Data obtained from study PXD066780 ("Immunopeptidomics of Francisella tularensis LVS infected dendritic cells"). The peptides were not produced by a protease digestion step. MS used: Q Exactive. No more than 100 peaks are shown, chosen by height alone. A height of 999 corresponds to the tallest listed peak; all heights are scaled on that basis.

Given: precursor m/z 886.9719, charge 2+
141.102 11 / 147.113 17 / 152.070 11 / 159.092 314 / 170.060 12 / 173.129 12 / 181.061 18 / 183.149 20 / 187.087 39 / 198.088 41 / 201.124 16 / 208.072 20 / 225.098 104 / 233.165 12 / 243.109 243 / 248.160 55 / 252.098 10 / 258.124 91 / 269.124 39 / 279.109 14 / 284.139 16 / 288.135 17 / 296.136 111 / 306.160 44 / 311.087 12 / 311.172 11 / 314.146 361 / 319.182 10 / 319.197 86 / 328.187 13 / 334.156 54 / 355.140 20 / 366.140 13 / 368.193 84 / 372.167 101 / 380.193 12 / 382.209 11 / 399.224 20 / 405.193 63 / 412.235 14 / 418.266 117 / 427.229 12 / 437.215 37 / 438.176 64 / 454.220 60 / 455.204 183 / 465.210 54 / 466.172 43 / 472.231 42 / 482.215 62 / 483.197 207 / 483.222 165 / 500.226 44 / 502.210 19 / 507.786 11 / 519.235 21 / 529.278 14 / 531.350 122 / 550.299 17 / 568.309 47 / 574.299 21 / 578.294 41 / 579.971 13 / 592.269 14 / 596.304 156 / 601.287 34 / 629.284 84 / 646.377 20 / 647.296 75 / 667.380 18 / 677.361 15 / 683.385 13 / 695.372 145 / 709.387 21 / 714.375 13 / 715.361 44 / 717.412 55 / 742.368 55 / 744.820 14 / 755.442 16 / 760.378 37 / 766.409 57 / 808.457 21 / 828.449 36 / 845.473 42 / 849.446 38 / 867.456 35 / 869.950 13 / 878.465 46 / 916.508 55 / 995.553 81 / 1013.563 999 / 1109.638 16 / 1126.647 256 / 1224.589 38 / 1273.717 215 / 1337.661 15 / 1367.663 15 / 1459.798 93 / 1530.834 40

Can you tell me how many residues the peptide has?
Length: 16 residues.

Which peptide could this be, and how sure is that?
1. QNAWFLPAQADIVATK | confident

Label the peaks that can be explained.
y1	147.113
W immonium	159.092
b2-H2O	225.098
b2	243.109
y2	248.160
int(AW)	258.124
b3-H2O	296.136
int(WF-CO)	306.160
b3	314.146
y3	319.197
int(DIV)	328.187
int(WF)	334.156
int(PAQA)	368.193
int(NAW)	372.167
int(ADIV)	399.224
int(AWF)	405.193
y4	418.266
a4	472.231
b4-H2O	482.215
b4-NH3	483.197
int(PAQAD)	483.222
b4	500.226
int(NAWF)	519.235
y5	531.350
int(PAQADI)	596.304
b5-H2O	629.284
y6	646.377
b5	647.296
y7	717.412
b6-H2O	742.368
b6	760.378
y8-NH3	828.449
y8	845.473
precursor-NH3^2	878.465
y9	916.508
y10-H2O	995.553
y10	1013.563
y11	1126.647
b11-H2O	1224.589
y12	1273.717
b12-H2O	1337.661
y13	1459.798
y14	1530.834